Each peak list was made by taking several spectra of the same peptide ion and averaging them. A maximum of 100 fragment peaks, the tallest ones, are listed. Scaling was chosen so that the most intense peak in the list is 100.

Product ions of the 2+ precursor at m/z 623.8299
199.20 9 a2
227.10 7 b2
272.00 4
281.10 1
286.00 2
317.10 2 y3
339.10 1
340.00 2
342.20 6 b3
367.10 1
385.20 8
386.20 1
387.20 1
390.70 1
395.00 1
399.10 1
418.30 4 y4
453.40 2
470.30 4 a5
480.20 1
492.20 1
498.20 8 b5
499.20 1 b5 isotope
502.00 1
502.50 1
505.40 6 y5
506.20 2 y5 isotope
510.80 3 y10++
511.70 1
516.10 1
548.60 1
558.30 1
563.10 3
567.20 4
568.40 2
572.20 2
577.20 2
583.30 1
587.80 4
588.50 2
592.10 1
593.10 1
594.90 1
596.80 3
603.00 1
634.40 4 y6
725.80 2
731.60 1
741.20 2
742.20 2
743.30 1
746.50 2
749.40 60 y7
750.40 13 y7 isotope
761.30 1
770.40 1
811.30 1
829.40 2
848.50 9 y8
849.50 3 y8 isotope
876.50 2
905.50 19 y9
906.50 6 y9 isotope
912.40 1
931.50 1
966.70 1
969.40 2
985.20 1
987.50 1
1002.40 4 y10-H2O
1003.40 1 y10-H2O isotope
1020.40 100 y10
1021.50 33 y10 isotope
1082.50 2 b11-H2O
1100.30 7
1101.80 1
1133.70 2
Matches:
1. LIDGVDESTGLK (firm)
Formula: C53H91N13O21 | Theoretical neutral mass: 1245.6452 Da | Protein match: Farnesyl pyrophosphate synthase (fps1, O14230) | Organism: Schizosaccharomyces pombe | Order not fixed by the main ion series: G10-K12

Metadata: The sample was prepared from Schizosaccharomyces pombe. Fragmented by CID. Expect fragment mass errors of up to 0.5 m/z.